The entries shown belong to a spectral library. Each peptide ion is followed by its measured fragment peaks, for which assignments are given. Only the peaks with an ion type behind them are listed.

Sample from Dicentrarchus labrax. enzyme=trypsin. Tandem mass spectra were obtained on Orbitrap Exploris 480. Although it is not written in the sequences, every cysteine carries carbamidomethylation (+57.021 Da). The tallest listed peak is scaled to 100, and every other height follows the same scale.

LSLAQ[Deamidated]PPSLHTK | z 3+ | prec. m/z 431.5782
129.102(18) "y1-H2O"
130.086(9) "y1-NH3"
147.113(13) "y1"
157.134(43) "int(LA-CO)"
173.092(13) "int(AQ[Deamidated]-CO)"
173.129(83) "a2"
183.112(8) "b2-H2O"
185.129(31) "int(LA)"
201.088(18) "int(AQ[Deamidated])"
201.123(54) "b2"
248.160(8) "y2"
254.150(5) "int(SLA-H2O)"
272.160(23) "int(SLA)"
282.147(4) "int(PPS)"
296.198(13) "b3-H2O"
298.139(3) "int(AQ[Deamidated]P)"
314.170(6) "int(LAQ[Deamidated])"
314.209(4) "b3"
332.695(2) "y6-H2O++"
341.698(11) "y6++"
367.210(3) "y3-H2O"
381.219(10) "y7-H2O++"
385.215(10) "y3"
390.224(73) "y7++"
401.202(5) "int(SLAQ[Deamidated])"
435.235(3) "int(PSLH)"
445.740(15) "y8-H2O++"
496.278(3) "b5-H2O"
498.305(5) "y4"
514.284(3) "b5"
532.285(7) "int(PPSLH)"
585.338(16) "y5"
664.379(10) "y6-H2O"
682.389(51) "y6"
761.430(10) "y7-H2O"
779.441(100) "y7"
890.477(9) "y8-H2O"
908.489(6) "y8"
979.523(12) "y9"
Confidence: 85%

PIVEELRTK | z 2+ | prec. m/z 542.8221
129.102(6) "y1-H2O"
130.086(2) "y1-NH3"
147.113(4) "y1"
183.149(93) "a2"
185.166(3) "int(IV-CO)"
201.123(1) "int(VE-CO)"
211.144(48) "b2"
213.160(2) "int(IV)"
229.118(1) "int(VE)"
248.160(2) "y2"
310.212(8) "b3"
404.263(3) "y3"
437.753(5) "y7++"
439.256(3) "b4"
494.295(4) "y8++"
517.345(10) "y4"
568.297(1) "b5"
646.389(12) "y5"
757.425(3) "y6-H2O"
775.431(37) "y6"
837.488(1) "b7"
857.478(4) "y7-NH3"
874.499(100) "y7"
987.584(21) "y8"
Confidence: 99%